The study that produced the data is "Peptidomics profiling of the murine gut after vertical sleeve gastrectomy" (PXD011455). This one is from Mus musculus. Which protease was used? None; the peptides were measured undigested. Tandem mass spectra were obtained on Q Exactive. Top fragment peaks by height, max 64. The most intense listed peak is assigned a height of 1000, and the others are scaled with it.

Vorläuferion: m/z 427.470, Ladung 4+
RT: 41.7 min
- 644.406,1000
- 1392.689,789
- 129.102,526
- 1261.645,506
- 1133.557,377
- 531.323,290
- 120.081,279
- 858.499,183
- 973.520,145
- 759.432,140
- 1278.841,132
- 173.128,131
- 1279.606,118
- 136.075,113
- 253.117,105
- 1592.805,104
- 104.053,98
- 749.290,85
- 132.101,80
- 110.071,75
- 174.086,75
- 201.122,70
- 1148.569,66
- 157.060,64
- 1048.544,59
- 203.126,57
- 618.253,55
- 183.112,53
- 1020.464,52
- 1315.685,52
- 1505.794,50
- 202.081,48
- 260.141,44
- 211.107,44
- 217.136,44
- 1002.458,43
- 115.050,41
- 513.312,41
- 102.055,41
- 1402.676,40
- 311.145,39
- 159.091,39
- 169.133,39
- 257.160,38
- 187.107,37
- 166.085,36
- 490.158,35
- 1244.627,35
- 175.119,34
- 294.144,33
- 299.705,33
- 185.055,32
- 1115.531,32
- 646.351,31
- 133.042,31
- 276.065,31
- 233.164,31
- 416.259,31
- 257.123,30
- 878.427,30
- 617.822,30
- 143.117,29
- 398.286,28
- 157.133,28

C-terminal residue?
Residue: leucine or isoleucine (L/I).

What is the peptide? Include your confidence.
1. NSIMKC(cam)DVDIRKDL - 99%

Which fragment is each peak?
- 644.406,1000 [y5]
- 1392.689,789 [y11]
- 129.102,526 [unassigned]
- 1261.645,506 [y10]
- 1133.557,377 [y9]
- 531.323,290 [y4]
- 120.081,279 [unassigned]
- 858.499,183 [y7]
- 973.520,145 [y8]
- 759.432,140 [y6]
- 1278.841,132 [unassigned]
- 173.128,131 [int. SI-CO]
- 1279.606,118 [unassigned]
- 136.075,113 [unassigned]
- 253.117,105 [unassigned]
- 1592.805,104 [y13]
- 104.053,98 [Imm-M]
- 749.290,85 [unassigned]
- 132.101,80 [y1]
- 110.071,75 [unassigned]
- 174.086,75 [a2]
- 201.122,70 [int. SI]
- 1148.569,66 [unassigned]
- 157.060,64 [unassigned]
- 1048.544,59 [unassigned]
- 203.126,57 [unassigned]
- 618.253,55 [unassigned]
- 183.112,53 [int. SI-H2O]
- 1020.464,52 [unassigned]
- 1315.685,52 [unassigned]
- 1505.794,50 [unassigned]
- 202.081,48 [b2]
- 260.141,44 [int. MK]
- 211.107,44 [unassigned]
- 217.136,44 [unassigned]
- 1002.458,43 [unassigned]
- 115.050,41 [unassigned]
- 513.312,41 [y4-H2O]
- 102.055,41 [unassigned]
- 1402.676,40 [unassigned]
- 311.145,39 [unassigned]
- 159.091,39 [unassigned]
- 169.133,39 [unassigned]
- 257.160,38 [y4-H2O++]
- 187.107,37 [unassigned]
- 166.085,36 [unassigned]
- 490.158,35 [int. C(cam)DVD]
- 1244.627,35 [y10-NH3]
- 175.119,34 [unassigned]
- 294.144,33 [unassigned]
- 299.705,33 [unassigned]
- 185.055,32 [b2-NH3]
- 1115.531,32 [unassigned]
- 646.351,31 [unassigned]
- 133.042,31 [Imm-C(cam)]
- 276.065,31 [int. C(cam)D]
- 233.164,31 [unassigned]
- 416.259,31 [unassigned]
- 257.123,30 [unassigned]
- 878.427,30 [unassigned]
- 617.822,30 [unassigned]
- 143.117,29 [unassigned]
- 398.286,28 [int. IRK]
- 157.133,28 [unassigned]